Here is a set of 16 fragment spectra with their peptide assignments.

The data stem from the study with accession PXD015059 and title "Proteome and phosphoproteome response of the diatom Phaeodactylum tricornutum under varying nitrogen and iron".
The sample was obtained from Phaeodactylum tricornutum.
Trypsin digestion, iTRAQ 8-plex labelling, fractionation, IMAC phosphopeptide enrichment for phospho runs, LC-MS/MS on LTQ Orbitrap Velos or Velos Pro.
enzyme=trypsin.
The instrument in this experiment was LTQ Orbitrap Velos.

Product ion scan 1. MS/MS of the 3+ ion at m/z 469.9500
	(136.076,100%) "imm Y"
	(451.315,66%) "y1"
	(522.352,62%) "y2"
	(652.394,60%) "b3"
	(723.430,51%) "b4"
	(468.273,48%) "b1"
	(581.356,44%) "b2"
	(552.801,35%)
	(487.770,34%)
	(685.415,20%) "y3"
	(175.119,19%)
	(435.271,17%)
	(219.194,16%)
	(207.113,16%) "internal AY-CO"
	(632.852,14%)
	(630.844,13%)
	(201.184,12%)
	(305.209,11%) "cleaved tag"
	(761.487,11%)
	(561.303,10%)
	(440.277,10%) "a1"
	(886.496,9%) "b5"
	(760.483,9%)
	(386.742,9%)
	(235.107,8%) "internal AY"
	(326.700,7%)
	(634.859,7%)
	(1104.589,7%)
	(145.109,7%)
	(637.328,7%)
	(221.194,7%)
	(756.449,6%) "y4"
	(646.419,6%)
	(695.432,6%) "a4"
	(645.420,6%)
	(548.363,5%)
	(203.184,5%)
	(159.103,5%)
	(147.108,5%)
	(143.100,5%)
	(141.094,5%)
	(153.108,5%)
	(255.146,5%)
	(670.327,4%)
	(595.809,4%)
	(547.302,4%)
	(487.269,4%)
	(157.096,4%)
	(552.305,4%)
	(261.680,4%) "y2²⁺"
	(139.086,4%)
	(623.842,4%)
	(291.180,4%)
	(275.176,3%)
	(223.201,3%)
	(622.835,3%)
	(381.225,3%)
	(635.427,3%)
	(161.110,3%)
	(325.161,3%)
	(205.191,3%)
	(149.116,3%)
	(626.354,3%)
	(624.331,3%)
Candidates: {"[iTRAQ8plex]-YLAAYAK[iTRAQ8plex]": "99%"}

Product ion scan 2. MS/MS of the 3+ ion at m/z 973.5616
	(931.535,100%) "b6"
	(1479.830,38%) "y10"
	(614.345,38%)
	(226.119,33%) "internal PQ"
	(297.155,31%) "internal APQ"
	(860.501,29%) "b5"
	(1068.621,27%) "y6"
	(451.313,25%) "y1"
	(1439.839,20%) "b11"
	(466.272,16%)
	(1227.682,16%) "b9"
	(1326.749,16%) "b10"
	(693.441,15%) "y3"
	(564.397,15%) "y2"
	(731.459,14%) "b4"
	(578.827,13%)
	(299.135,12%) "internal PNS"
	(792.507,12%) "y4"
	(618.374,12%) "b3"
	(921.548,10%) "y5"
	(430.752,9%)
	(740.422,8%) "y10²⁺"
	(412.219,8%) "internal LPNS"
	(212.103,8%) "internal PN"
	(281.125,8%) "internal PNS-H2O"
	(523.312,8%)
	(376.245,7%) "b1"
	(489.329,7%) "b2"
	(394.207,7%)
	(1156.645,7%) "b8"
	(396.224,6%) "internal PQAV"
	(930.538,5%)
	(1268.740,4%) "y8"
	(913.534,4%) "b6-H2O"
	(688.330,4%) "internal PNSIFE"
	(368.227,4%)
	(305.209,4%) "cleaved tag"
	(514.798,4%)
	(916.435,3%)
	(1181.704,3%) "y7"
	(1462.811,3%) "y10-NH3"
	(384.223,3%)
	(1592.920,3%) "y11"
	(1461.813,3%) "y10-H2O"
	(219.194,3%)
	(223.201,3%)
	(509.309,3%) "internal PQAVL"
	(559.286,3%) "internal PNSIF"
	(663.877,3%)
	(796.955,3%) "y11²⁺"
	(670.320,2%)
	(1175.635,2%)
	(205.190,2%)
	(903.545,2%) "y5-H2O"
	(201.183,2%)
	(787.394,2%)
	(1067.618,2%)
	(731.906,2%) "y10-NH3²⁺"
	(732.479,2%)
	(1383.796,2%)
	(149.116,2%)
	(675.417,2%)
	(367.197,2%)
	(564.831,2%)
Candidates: {"[iTRAQ8plex]-AIEIEAPQAVLPNSIFEVEIK[iTRAQ8plex]": "99%"}

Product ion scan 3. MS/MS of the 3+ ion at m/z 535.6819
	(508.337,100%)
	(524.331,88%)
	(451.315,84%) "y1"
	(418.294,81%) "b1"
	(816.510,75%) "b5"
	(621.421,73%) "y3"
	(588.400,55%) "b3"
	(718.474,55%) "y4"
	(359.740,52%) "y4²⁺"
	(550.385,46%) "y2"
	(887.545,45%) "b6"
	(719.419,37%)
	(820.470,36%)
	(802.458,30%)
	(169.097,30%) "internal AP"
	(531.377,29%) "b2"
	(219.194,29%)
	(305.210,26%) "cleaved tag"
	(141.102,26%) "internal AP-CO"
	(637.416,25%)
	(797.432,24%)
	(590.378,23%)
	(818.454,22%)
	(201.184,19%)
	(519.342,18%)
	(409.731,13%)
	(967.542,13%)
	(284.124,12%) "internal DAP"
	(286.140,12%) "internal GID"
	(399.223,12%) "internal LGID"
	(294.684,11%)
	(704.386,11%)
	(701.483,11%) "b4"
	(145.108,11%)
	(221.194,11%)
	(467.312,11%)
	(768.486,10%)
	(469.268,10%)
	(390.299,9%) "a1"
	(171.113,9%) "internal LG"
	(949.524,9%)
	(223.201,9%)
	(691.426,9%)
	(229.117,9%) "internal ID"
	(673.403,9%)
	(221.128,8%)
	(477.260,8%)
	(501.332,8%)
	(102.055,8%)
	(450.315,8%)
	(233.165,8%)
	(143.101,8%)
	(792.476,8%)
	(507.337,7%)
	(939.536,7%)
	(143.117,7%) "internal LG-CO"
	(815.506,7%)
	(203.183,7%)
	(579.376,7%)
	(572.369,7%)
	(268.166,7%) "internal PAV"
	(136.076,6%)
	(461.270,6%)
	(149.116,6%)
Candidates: {"[iTRAQ8plex]-LLGIDAPAVK[iTRAQ8plex]": "99%"}

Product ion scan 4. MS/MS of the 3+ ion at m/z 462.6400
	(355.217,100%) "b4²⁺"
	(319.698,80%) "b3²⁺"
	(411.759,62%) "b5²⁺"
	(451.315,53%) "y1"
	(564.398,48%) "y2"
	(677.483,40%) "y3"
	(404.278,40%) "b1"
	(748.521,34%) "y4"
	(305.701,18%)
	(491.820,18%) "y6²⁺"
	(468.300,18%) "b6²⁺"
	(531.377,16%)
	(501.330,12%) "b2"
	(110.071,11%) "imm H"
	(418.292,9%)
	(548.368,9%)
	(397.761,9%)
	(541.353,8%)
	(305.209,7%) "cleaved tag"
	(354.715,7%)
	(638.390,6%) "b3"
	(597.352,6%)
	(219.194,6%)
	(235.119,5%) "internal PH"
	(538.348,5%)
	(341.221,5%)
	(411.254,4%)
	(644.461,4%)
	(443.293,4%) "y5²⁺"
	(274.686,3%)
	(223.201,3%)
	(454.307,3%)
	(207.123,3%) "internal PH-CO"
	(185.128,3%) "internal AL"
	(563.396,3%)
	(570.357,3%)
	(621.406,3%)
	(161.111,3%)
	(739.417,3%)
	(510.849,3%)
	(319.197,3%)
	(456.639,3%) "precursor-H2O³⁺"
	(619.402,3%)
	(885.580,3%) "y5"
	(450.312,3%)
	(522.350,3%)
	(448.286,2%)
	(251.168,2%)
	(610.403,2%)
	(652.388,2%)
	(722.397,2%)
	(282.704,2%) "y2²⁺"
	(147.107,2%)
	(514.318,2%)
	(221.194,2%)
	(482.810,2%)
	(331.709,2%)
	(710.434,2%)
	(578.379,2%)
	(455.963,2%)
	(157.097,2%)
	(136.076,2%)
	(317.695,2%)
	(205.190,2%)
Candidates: {"[iTRAQ8plex]-VPHALIK[iTRAQ8plex]": "99%"}

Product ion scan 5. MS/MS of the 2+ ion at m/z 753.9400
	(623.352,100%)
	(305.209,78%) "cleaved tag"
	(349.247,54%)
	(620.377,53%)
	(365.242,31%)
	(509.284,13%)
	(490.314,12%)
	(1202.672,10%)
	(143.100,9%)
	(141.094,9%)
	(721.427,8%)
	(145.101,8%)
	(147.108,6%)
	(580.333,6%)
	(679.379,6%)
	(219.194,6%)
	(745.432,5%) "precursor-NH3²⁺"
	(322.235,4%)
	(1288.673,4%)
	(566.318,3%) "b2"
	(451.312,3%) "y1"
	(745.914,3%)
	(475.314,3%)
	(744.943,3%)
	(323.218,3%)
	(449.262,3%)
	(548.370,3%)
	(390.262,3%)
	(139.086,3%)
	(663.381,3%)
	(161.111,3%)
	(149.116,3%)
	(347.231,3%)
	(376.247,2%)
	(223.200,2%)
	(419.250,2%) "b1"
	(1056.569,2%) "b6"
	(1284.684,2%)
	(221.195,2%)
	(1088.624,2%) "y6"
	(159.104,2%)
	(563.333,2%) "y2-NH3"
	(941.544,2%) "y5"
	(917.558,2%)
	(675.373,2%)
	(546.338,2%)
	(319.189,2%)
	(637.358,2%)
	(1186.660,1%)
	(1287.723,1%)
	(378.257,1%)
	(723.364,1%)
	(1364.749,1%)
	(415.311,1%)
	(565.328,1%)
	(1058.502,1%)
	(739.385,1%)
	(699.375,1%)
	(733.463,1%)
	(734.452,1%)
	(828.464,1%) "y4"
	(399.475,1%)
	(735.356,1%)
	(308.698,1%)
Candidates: {"[iTRAQ8plex]-NFLTFEK[iTRAQ8plex]": "90%"}

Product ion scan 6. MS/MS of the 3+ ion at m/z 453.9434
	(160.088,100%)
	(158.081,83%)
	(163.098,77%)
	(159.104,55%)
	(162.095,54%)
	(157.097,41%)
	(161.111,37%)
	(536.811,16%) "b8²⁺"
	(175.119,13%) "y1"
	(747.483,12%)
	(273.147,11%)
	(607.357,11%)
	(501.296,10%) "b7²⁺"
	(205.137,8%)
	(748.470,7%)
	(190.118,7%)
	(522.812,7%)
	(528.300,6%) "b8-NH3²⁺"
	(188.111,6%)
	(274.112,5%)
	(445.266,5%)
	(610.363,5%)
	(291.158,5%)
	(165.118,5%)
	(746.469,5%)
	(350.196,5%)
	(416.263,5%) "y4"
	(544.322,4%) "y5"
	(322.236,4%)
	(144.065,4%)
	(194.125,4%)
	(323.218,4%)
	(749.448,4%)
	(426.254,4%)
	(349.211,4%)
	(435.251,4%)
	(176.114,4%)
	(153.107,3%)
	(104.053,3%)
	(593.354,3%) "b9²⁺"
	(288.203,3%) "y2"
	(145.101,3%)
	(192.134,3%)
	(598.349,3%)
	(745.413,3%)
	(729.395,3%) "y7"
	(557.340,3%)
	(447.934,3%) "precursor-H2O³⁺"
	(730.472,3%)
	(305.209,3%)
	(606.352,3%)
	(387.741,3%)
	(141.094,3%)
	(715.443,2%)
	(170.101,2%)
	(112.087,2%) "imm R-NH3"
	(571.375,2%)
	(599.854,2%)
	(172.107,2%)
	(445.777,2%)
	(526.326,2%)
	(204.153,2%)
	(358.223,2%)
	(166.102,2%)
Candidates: {"[iTRAQ8plex]-GRLGQQGAIR": "90%"}

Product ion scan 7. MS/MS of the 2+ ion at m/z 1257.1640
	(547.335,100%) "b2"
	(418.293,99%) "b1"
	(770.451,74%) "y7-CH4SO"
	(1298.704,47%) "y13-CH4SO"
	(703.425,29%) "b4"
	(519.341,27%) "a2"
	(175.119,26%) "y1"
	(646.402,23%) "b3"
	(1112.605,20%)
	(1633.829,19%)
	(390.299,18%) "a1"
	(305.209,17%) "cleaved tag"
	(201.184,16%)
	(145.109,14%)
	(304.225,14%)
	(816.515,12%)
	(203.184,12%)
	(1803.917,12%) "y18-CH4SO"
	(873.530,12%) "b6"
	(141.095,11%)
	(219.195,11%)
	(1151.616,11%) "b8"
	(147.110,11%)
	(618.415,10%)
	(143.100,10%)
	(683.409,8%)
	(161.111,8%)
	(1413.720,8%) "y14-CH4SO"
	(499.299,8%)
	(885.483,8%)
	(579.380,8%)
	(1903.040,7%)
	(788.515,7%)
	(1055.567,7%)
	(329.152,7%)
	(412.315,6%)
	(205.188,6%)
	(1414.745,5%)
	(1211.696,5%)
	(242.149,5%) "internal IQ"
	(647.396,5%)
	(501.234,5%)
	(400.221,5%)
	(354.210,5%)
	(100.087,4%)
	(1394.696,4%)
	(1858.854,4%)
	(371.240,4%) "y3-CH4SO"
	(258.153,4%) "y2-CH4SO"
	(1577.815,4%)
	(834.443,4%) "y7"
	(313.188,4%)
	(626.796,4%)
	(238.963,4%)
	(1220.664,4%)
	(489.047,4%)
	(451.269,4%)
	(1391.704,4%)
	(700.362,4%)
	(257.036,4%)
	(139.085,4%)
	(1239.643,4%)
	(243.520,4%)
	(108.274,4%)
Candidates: {"[iTRAQ8plex]-LEVGLGYDSVGGLDSAIQLM[Oxidation]R": "90%"}

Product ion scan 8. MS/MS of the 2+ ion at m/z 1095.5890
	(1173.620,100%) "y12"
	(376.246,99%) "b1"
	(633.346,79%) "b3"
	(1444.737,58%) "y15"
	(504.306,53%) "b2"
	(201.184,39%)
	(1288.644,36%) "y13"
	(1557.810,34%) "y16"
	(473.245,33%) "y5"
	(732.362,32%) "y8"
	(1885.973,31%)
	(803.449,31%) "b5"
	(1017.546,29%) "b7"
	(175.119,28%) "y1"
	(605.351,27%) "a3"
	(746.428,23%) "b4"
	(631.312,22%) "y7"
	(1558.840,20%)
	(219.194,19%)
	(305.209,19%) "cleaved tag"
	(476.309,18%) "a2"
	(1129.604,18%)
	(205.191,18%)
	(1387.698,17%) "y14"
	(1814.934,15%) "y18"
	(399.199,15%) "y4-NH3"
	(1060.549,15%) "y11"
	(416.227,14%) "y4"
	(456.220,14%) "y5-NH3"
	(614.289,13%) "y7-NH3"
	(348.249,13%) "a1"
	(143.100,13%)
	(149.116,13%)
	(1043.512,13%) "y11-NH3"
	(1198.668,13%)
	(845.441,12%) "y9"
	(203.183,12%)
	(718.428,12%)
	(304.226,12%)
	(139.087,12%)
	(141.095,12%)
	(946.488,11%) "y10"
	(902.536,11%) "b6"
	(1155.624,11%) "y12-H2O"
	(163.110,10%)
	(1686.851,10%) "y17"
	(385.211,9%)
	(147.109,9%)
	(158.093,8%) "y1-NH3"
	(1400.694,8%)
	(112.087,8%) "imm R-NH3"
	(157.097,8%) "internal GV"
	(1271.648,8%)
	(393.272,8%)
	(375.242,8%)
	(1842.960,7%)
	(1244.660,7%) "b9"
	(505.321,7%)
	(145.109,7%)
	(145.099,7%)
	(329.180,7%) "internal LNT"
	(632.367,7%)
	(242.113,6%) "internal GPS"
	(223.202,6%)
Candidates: {"[iTRAQ8plex]-AQELGVDLNTITGTGPSGR": "99%"}

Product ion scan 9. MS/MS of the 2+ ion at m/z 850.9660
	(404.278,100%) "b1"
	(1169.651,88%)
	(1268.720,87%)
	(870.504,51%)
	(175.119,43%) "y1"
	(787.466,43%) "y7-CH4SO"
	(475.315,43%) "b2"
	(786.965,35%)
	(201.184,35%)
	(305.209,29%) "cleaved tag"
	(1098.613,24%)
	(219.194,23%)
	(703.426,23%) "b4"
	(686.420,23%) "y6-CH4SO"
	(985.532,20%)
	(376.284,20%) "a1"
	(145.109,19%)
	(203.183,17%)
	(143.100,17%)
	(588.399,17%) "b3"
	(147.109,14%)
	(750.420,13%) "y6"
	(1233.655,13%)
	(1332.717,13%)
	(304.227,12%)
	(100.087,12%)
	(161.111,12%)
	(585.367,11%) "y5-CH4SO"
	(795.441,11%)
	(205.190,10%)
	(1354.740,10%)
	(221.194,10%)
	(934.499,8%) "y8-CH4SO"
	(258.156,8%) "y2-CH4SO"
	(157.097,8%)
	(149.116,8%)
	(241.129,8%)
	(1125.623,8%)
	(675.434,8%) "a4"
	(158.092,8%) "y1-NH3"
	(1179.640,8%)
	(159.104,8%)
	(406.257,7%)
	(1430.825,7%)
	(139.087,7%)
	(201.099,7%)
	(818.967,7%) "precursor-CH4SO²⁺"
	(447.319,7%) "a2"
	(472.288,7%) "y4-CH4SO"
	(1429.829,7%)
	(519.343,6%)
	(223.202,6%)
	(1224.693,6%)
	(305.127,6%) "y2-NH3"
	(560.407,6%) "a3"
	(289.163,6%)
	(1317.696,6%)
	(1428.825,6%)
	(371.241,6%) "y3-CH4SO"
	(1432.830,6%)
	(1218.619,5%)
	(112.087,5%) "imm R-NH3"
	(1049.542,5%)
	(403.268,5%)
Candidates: {"[iTRAQ8plex]-VALDM[Oxidation]TTLTIM[Oxidation]R": "99%"}

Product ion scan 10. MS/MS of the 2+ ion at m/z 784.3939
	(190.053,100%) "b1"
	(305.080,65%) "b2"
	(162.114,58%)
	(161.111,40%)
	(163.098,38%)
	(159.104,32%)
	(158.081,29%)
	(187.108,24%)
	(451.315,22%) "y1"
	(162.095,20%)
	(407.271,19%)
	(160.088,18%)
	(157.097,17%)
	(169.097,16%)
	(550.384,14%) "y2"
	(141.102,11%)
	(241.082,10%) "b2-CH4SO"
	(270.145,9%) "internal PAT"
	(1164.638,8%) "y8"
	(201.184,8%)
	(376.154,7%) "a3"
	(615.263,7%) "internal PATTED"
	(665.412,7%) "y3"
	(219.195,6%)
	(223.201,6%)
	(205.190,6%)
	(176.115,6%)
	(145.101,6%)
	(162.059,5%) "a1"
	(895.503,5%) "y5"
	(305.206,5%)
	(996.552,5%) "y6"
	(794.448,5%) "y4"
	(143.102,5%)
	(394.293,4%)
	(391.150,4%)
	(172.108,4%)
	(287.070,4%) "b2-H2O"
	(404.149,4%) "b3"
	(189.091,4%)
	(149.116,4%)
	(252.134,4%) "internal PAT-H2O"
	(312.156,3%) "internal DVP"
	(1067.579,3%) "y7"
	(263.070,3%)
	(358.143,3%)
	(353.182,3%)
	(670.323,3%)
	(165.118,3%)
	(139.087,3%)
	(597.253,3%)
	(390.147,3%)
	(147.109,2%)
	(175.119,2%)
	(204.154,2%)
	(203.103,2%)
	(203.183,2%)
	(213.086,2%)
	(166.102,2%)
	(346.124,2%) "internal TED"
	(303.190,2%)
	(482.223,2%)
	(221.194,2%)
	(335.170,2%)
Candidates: {"[Acetyl]-M[Oxidation]DVPATTEDVK[iTRAQ8plex]": "99%"}

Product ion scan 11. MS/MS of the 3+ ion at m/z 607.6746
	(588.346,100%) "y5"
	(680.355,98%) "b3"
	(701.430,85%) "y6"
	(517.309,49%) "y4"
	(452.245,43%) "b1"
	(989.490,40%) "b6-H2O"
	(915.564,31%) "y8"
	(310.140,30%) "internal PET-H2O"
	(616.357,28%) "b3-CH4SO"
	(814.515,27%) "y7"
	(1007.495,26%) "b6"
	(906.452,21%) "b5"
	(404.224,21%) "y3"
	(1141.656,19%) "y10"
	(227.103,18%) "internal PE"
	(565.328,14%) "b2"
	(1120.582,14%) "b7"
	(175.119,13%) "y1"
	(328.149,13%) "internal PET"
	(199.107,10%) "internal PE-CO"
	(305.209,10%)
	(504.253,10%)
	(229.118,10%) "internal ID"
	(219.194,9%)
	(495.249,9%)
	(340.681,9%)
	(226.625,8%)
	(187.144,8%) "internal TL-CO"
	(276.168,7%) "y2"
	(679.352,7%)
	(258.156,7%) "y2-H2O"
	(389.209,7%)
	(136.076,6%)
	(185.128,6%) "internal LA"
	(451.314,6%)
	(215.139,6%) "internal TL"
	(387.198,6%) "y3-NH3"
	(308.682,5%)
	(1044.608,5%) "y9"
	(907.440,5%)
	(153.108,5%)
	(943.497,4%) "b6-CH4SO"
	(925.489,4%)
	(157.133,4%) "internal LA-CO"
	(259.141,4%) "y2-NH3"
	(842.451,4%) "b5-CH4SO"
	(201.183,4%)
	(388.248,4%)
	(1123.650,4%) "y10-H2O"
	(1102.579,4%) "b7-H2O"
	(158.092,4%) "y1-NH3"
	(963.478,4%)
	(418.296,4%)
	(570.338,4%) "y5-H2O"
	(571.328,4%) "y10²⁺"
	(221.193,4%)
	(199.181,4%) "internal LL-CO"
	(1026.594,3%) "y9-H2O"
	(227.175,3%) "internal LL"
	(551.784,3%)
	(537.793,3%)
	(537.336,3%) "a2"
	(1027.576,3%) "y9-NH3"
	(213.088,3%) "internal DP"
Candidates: {"[iTRAQ8plex]-M[Oxidation]IDPETLLAIQTR": "99%"}

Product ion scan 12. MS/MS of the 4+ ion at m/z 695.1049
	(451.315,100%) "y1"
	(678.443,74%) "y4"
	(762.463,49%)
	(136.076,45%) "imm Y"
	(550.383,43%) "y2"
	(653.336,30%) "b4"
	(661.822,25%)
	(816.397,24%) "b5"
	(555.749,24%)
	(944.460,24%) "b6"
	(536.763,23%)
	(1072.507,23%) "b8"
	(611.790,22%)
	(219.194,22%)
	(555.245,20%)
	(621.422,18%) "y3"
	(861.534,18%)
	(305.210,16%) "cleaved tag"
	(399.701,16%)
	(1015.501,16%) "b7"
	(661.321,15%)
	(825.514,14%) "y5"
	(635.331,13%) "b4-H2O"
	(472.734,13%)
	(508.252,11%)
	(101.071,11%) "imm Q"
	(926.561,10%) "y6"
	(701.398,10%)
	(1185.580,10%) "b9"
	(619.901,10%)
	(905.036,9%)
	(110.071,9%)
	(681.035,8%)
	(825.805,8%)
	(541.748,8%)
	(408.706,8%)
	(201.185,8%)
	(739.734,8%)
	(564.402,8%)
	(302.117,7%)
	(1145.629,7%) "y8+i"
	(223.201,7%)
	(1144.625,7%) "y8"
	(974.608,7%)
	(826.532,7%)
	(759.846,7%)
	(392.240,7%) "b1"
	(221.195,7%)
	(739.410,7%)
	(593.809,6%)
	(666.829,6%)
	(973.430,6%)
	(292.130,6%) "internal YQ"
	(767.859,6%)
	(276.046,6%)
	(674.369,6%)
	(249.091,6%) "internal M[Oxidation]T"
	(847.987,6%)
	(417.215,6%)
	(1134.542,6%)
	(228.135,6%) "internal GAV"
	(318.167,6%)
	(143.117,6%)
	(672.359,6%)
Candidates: {"[iTRAQ8plex]-SSSSYQAGLM[Oxidation]DSVAM[Oxidation]TFGAVK[iTRAQ8plex]": "99%"}

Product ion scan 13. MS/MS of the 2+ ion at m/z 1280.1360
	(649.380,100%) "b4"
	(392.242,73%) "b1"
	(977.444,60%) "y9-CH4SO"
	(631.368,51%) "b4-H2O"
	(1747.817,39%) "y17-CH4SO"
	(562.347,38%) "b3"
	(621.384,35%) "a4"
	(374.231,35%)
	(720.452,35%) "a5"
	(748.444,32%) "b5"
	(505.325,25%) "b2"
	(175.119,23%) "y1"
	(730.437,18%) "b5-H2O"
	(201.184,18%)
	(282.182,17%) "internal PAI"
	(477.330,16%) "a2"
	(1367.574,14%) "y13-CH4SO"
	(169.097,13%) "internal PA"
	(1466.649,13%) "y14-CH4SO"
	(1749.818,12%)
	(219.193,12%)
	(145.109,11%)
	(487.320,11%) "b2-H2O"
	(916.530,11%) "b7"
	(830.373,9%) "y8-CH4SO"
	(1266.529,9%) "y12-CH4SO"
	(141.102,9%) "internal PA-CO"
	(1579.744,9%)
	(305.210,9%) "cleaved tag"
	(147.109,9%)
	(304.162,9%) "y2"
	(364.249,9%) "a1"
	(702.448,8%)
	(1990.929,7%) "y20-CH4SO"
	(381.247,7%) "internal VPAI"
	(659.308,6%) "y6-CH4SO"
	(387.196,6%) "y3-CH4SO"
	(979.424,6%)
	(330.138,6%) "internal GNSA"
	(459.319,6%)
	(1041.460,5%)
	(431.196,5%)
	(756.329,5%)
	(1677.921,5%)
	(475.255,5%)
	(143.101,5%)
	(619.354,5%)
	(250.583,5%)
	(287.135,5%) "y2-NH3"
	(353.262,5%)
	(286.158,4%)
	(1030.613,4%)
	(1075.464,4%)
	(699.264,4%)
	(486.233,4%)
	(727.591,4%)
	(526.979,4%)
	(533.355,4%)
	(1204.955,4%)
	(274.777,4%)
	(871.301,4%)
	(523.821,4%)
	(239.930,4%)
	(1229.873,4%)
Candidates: {"[iTRAQ8plex]-SLGSVPAIVTSSDFGNSANM[Oxidation]ER": "90%"}

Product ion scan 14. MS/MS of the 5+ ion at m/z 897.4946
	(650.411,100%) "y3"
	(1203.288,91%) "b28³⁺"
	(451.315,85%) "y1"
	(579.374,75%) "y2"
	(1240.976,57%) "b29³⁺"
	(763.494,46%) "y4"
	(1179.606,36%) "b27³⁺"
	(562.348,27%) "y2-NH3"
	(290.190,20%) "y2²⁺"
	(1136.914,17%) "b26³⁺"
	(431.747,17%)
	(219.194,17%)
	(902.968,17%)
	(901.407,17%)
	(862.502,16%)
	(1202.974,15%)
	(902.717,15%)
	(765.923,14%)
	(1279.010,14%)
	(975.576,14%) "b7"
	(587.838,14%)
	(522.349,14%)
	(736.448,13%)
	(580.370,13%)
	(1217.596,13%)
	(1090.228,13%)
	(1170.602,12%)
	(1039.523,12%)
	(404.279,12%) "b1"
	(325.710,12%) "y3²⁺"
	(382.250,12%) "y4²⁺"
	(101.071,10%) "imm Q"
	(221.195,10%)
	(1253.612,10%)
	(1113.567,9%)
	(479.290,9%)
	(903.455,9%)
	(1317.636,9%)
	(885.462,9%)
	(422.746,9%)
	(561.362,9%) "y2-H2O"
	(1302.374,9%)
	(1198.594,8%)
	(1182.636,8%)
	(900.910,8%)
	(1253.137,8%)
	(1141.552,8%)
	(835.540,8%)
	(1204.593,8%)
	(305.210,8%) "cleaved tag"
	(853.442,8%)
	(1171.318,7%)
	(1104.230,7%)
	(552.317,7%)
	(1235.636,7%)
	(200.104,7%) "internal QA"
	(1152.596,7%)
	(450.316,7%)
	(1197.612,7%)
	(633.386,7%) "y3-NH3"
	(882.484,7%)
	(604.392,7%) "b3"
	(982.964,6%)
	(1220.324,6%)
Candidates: {"[iTRAQ8plex]-VTVGNSLQADQLIM[Oxidation]EYAK[iTRAQ8plex]DDIHEAAAQALLAQK[iTRAQ8plex]": "90%"}

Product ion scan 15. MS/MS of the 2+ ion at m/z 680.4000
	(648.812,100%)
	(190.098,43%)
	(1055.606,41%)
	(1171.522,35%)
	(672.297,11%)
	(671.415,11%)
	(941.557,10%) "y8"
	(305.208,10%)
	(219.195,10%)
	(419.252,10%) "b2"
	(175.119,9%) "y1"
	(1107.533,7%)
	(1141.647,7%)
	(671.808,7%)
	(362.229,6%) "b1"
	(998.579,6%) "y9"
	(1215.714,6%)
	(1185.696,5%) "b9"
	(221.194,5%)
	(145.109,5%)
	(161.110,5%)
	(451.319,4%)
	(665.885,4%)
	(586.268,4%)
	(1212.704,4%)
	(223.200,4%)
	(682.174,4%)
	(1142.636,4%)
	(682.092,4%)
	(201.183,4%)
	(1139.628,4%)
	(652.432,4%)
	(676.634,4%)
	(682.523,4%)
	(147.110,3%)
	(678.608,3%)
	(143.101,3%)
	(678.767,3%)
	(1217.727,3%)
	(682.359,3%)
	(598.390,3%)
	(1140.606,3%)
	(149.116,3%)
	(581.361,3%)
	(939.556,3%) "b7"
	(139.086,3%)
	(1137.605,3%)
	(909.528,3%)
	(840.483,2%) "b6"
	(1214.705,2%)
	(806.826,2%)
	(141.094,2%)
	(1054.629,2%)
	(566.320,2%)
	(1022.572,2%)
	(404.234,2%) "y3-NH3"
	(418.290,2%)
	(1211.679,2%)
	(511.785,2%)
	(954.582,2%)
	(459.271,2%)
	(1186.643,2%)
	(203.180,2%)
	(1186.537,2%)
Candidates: {"[iTRAQ8plex]-GGPPQVVFVR": "90%"}

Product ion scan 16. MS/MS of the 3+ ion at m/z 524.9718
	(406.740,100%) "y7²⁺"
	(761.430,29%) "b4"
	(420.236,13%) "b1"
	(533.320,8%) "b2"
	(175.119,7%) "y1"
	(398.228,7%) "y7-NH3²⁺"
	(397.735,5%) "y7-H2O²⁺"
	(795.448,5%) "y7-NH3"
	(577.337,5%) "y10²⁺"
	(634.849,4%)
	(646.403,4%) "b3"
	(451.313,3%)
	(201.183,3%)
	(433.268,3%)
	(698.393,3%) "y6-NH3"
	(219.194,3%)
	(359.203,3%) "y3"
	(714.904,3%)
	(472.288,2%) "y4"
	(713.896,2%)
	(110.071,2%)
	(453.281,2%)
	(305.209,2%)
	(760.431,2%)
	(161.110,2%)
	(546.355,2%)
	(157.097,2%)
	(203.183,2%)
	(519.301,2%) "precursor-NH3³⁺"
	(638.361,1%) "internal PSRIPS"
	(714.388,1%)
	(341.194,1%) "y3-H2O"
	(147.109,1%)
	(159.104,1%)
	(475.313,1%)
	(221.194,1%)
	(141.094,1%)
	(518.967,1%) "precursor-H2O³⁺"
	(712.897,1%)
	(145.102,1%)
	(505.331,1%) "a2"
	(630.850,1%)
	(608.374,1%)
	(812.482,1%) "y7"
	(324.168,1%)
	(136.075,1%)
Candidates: {"[iTRAQ8plex]-DLLDPSRIPSR": "99%"}